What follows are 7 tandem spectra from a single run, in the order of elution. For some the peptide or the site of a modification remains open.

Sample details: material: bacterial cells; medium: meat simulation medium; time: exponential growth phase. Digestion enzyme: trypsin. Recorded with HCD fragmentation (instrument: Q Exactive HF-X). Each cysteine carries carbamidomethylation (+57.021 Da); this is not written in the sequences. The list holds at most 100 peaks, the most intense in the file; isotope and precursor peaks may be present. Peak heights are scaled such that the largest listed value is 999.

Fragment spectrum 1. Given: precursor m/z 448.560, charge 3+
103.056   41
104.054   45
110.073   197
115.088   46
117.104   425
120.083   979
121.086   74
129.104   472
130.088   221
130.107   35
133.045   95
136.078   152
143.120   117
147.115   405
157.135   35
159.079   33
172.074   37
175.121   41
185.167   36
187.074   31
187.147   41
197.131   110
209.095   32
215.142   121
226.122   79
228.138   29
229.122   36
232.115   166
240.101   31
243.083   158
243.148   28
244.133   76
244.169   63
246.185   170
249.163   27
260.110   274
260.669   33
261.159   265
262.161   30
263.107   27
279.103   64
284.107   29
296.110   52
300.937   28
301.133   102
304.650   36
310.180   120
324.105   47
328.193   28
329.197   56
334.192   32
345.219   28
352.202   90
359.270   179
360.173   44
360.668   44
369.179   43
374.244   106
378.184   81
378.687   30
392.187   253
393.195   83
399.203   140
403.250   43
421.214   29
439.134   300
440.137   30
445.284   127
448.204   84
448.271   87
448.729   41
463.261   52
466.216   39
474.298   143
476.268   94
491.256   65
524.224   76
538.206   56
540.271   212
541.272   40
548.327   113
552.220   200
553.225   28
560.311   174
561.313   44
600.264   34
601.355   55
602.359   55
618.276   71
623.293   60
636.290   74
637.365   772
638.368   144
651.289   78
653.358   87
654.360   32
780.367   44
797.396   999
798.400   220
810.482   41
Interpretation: FYHSTFDAINK as its M+1 isotope
Posterior probability: 99%
Mods: none; Bond coverage: 7 of 10; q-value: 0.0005; Observed mass: 1342.658 Da (M+1 peak)
Assigned peaks: {"120.08": "imm F", "129.10": "y1-H2O", "147.12": "y1", "261.16": "y2", "130.09": "y1-NH3", "110.07": "imm H", "560.31": "y5", "136.08": "imm Y", "399.20": "y10^3", "445.28": "y4", "374.24": "y3", "244.13": "y2-NH3", "121.09": "imm F 13C", "636.29": "b5", "618.28": "b5-H2O", "561.31": "y5 13C", "130.11": "y1-H2O 13C", "262.16": "y2 13C", "243.15": "y2-H2O"}

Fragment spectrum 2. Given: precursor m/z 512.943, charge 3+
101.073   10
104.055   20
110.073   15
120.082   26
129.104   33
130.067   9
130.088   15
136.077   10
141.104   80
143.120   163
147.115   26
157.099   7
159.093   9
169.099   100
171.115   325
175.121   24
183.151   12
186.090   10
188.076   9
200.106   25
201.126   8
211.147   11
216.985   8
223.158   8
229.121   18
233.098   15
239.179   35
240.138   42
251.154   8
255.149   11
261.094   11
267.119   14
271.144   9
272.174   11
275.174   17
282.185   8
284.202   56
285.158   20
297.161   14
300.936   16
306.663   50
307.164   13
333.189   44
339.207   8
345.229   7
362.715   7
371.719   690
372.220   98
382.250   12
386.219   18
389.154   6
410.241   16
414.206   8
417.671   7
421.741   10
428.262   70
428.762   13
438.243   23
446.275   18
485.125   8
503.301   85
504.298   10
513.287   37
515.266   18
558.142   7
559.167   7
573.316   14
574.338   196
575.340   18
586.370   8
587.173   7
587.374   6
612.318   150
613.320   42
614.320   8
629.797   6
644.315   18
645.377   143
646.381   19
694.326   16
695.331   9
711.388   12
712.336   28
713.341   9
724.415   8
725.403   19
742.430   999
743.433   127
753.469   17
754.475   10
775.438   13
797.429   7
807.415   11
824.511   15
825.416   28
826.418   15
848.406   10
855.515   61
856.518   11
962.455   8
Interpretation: KYFDGTIVPENPR as its M+1 isotope
Posterior probability: 90%
Mods: none; Bond coverage: 7 of 12; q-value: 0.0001; Observed mass: 1535.807 Da (M+1 peak)
Assigned peaks: {"612.32": "y5", "306.66": "y5^2", "613.32": "y5 13C", "825.42": "b7", "712.34": "b6", "120.08": "imm F", "175.12": "y1", "386.22": "y3", "515.27": "y4", "694.33": "b6-H2O", "826.42": "b7 13C", "307.16": "y5^2 13C", "711.39": "y6", "272.17": "y2", "255.15": "y2-NH3", "807.42": "b7-H2O", "136.08": "imm Y", "713.34": "b6 13C", "695.33": "b6-H2O 13C", "614.32": "y5 13C2", "797.43": "a7"}

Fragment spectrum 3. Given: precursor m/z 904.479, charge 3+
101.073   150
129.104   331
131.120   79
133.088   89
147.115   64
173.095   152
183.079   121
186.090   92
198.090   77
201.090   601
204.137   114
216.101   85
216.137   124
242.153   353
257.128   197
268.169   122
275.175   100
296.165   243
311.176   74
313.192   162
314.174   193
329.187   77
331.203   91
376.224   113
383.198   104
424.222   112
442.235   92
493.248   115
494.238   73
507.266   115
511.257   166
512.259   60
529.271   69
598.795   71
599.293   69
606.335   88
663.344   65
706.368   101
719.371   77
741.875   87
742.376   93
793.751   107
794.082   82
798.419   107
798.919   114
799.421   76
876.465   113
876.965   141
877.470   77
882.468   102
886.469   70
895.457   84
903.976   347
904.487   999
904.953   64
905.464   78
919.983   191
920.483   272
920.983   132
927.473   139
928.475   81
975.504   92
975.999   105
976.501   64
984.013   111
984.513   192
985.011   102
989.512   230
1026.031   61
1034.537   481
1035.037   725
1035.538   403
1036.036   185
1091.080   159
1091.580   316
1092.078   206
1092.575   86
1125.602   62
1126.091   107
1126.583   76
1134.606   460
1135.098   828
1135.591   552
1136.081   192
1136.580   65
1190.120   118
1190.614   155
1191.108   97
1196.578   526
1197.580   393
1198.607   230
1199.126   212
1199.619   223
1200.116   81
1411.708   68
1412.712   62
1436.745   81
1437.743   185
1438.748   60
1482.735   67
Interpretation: EALQSLTQSGVLASKPGDGTYVMTAGK as its M+2 isotope
Posterior probability: 99%
Mods: none; Bond coverage: 20 of 26; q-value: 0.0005; Observed mass: 2710.415 Da (M+2 peak)
Assigned peaks: {"1135.10": "y23^2 13C", "1035.04": "y21^2 13C", "201.09": "b2", "1135.59": "y23^2 13C2", "1196.58": "y12", "1034.54": "y21^2", "1134.61": "y23^2", "1035.54": "y21^2 13C2", "1197.58": "y12 13C", "242.15": "internal LQ", "129.10": "y1-H2O", "1091.58": "y22^2 13C", "920.48": "b19^2", "296.17": "b3-H2O", "1092.08": "y22^2 13C2", "314.17": "b3", "984.51": "y20^2 13C", "919.98": "y19^2", "1036.04": "y21^2 13C3", "511.26": "b5-H2O", "313.19": "internal ALQ", "1091.08": "y22^2", "1190.61": "y24-NH3^2 13C", "173.10": "a2", "101.07": "imm Q", "876.97": "y18^2 13C", "927.47": "y9", "920.98": "b19^2 13C", "216.14": "internal SK", "183.08": "b2-H2O", "1190.12": "y24-NH3^2", "507.27": "y5", "204.14": "y2", "798.92": "y16^2 13C", "376.22": "y4", "876.47": "y18^2", "424.22": "b4-H2O", "984.01": "y20^2", "1126.09": "y23-NH3^2", "798.42": "y16^2", "976.00": "y20-NH3^2 13C", "985.01": "y20^2 13C2", "275.18": "y3", "1191.11": "y24-NH3^2 13C2", "742.38": "y15^2 13C", "975.50": "y20-NH3^2", "442.24": "b4", "606.34": "y6", "741.88": "y15^2", "1092.58": "y22^2 13C3", "216.10": "internal QS", "928.48": "y9 13C", "198.09": "internal QS-H2O", "877.47": "y18^2 13C2", "329.19": "internal LQS", "799.42": "y24^3", "1126.58": "y23-NH3^2 13C", "311.18": "internal LQS-H2O", "598.80": "y12^2", "529.27": "b5", "599.29": "y12^2 13C", "1411.71": "y14", "1482.74": "y15", "147.12": "y1", "976.50": "y20-NH3^2 13C2", "1412.71": "y14 13C", "1026.03": "y21-NH3^2", "512.26": "b5-H2O 13C"}

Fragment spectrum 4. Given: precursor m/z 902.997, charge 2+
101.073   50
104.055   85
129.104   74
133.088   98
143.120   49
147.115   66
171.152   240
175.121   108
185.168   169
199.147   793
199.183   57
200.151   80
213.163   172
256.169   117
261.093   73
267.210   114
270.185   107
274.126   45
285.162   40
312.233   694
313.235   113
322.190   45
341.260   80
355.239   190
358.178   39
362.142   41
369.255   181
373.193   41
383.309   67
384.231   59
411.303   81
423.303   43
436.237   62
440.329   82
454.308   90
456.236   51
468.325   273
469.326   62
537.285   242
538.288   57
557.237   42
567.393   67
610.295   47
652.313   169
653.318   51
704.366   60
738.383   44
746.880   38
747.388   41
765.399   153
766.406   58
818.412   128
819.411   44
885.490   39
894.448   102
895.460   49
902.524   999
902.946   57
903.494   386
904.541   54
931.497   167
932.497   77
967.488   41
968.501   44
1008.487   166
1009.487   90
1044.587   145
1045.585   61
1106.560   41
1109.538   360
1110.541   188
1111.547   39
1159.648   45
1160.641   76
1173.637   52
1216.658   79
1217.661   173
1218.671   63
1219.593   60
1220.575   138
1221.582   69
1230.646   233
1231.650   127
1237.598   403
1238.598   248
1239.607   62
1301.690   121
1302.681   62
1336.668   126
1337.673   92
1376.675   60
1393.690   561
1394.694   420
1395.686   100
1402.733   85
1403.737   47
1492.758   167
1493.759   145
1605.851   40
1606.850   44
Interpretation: VVIVGVQTNELDTNFR as its M+1 isotope
Posterior probability: 99%
Mods: none; Bond coverage: 14 of 15; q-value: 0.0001; Observed mass: 1803.979 Da (M+1 peak)
Assigned peaks: {"199.15": "b2", "312.23": "b3", "1393.69": "y12", "1394.69": "y12 13C", "1237.60": "y10", "1109.54": "y9", "468.33": "b5", "1238.60": "y10 13C", "537.29": "y4", "171.15": "a2", "1110.54": "y9 13C", "369.26": "internal VIVG", "213.16": "internal VI", "185.17": "internal VI-CO", "652.31": "y5", "1492.76": "y13", "1008.49": "y8", "765.40": "y6", "1493.76": "y13 13C", "1220.58": "y10-NH3", "1336.67": "y11", "256.17": "internal VGV", "313.24": "b3 13C", "175.12": "y1", "270.19": "internal IVG", "894.45": "y7", "1395.69": "y12 13C2", "1337.67": "y11 13C", "1009.49": "y8 13C", "440.33": "a5", "411.30": "b4", "200.15": "b2 13C", "1221.58": "y10-NH3 13C", "383.31": "a4", "567.39": "b6", "436.24": "y3", "1239.61": "y10 13C2", "469.33": "b5 13C", "1219.59": "y10-H2O", "1376.68": "y12-NH3", "384.23": "internal VGVQ", "766.41": "y6 13C", "538.29": "y4 13C", "653.32": "y5 13C", "101.07": "imm Q", "895.46": "y7 13C", "610.30": "y10-H2O^2", "322.19": "y2", "1606.85": "y14 13C", "747.39": "y6-H2O", "285.16": "internal GVQ", "1605.85": "y14", "1111.55": "y9 13C2", "746.88": "y13^2"}

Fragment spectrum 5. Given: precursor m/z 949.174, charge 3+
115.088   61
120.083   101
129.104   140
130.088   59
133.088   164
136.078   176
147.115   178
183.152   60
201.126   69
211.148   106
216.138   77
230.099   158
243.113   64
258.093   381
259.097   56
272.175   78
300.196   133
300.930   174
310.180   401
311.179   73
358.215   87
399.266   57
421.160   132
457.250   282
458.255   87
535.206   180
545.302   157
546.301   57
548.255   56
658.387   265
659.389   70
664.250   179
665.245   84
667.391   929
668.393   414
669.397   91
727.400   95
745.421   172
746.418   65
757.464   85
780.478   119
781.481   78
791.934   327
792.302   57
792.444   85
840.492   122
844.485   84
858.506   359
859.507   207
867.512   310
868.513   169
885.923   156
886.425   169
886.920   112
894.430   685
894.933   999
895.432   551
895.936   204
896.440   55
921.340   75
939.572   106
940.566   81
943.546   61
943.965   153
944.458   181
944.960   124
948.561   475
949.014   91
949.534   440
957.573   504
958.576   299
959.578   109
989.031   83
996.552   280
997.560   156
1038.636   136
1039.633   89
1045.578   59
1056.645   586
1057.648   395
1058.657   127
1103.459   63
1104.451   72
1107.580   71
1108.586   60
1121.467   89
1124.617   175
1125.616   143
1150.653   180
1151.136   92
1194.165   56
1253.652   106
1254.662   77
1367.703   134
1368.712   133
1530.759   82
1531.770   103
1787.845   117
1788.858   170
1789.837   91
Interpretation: SKSEIISIVVPCYNEQESLPLFYK as its M+2 isotope
Posterior probability: 99%
Mods: only the fixed ones; Bond coverage: 18 of 23; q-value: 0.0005; Observed mass: 2844.500 Da (M+2 peak)
Assigned peaks: {"894.93": "y14^2 13C", "667.39": "y5", "894.43": "y14^2", "1056.65": "b10", "895.43": "y14^2 13C2", "957.57": "b9", "668.39": "y5 13C", "310.18": "y2", "1057.65": "b10 13C", "258.09": "internal PC", "858.51": "b8", "867.51": "y7", "958.58": "b9 13C", "457.25": "y3", "996.55": "y8", "658.39": "b6", "859.51": "b8 13C", "895.94": "y14^2 13C3", "944.46": "y15^2 13C", "535.21": "internal PCYN", "664.25": "internal PCYNE", "147.12": "y1", "136.08": "imm Y", "1124.62": "y9", "745.42": "b7", "1788.86": "y14 13C", "886.43": "y14-NH3^2 13C", "868.51": "y7 13C", "230.10": "internal PC-CO", "545.30": "b5", "997.56": "y8 13C", "885.92": "y14-NH3^2", "943.97": "y15^2", "1125.62": "y9 13C", "129.10": "y1-H2O", "1038.64": "b10-H2O", "1367.70": "y11", "300.20": "internal SIV", "1368.71": "y11 13C", "421.16": "internal PCY", "1058.66": "b10 13C2", "944.96": "y15^2 13C2", "840.49": "b8-H2O", "780.48": "y6", "1787.85": "y14", "886.92": "y14-NH3^2 13C2", "959.58": "b9 13C2", "1253.65": "y10", "939.57": "b9-H2O", "211.15": "internal LP", "1531.77": "y12 13C", "120.08": "imm F", "727.40": "b7-H2O", "669.40": "y5 13C2", "1039.63": "b10-H2O 13C", "358.22": "internal PLF", "458.26": "y3 13C", "1530.76": "y12", "781.48": "y6 13C", "216.14": "b2", "1254.66": "y10 13C", "1107.58": "y9-NH3", "659.39": "b6 13C", "201.13": "internal IS", "183.15": "internal LP-CO", "1108.59": "y9-NH3 13C", "130.09": "y1-NH3", "399.27": "internal SIVV", "546.30": "b5 13C", "259.10": "internal PC 13C"}

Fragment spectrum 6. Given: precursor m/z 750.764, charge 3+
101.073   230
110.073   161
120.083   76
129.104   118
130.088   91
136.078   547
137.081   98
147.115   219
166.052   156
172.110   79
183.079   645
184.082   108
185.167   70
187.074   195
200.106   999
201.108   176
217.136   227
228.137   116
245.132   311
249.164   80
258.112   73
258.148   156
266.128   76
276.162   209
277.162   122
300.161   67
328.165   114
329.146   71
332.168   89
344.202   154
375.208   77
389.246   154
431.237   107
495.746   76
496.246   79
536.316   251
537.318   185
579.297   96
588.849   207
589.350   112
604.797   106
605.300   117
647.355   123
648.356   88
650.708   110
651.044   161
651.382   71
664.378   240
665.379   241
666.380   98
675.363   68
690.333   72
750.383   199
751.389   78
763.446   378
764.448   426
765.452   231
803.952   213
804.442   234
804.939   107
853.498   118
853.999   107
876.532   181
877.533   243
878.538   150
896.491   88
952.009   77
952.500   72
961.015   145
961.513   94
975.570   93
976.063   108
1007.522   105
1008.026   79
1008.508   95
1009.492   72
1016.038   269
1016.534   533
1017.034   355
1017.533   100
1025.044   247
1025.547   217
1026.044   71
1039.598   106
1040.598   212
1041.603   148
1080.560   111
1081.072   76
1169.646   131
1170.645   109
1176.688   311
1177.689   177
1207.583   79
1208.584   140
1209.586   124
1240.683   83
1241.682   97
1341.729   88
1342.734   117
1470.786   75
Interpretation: GEIPFVSIMVPAHNEGIVIVK as its M+1 isotope
Posterior probability: 90%
Mods: none; Bond coverage: 6 of 20; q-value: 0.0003; Observed mass: 2249.270 Da (M+1 peak)
Assigned peaks: {"1176.69": "y11", "147.12": "y1", "588.85": "y11^2", "187.07": "b2", "1177.69": "y11 13C", "651.04": "y18^3 13C", "110.07": "imm H", "853.50": "y16^2", "129.10": "y1-H2O", "589.35": "y11^2 13C", "650.71": "y18^3", "976.06": "y18^2 13C", "854.00": "y16^2 13C", "1241.68": "b12", "975.57": "y18^2", "130.09": "y1-NH3", "120.08": "imm F", "651.38": "y18^3 13C2", "300.16": "b3"}

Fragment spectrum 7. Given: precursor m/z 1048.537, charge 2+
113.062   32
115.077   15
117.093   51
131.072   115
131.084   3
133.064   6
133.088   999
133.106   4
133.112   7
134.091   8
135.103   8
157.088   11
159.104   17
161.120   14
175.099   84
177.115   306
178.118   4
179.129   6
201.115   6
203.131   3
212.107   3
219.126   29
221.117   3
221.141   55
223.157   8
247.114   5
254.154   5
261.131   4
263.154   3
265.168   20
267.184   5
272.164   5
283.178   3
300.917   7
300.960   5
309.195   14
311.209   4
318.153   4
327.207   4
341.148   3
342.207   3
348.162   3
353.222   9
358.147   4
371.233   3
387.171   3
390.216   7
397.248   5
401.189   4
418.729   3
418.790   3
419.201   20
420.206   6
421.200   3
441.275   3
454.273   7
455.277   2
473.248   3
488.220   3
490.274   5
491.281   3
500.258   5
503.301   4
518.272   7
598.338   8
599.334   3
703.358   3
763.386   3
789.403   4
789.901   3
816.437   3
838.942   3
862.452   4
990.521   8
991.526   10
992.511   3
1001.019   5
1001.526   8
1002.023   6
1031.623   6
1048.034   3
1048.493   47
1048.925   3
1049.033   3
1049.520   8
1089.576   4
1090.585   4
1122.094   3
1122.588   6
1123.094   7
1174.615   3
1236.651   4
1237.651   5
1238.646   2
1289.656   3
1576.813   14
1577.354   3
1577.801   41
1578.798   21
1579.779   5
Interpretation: not identified
Observed mass: 2095.059 Da